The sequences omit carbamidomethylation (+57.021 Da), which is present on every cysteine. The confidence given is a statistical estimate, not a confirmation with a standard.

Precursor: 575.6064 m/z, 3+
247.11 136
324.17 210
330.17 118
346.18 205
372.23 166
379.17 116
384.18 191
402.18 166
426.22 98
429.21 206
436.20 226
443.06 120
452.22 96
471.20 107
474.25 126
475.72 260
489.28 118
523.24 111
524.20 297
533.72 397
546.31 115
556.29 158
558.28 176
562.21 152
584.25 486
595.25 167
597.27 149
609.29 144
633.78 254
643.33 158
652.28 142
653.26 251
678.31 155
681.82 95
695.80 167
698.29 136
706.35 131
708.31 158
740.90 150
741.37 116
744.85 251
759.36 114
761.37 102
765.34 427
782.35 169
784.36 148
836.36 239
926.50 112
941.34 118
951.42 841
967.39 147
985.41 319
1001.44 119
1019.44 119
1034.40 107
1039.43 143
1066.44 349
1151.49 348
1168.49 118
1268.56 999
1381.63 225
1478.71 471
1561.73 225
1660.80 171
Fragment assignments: 426.22 [y3 +NHR], 678.31 [y5 +HD], 765.34 [y6 +S], 1066.44 [y9 +DGE], 533.72 [y9^2+], 584.25 [y10^2+ +T], 633.78 [y11^2+ +V], 1478.71 [y13 +VI], 247.11 [b2 +VM(ox)], 346.18 [b3 +V], 523.24 [y4-H2O], 681.82 [y12-NH3^2+], 1561.73 [y14-CH4SO]
Candidates, best first: {"VM(ox)VIVTDGESHDNHR": 0.99}
Elemental formula: C70H113N23O26S; Mass error: +1.5 ppm; Matched intensity: 26%; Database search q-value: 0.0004; Organism: Homo sapiens; Neutral mass: 1723.797 Da; Order not shown by the fragments: V1-M2, D7-E9, H11-D12, N13-R15

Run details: This sample is of Homo sapiens origin. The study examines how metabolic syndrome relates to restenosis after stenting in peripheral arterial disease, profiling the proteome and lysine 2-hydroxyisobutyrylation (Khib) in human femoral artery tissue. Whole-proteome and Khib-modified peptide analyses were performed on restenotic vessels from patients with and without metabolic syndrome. Protease used: trypsin. Tandem mass spectra were obtained on timsTOF Pro. Peaks come from MaxQuant's processed lists, in which most multiply charged fragments are given as 1+.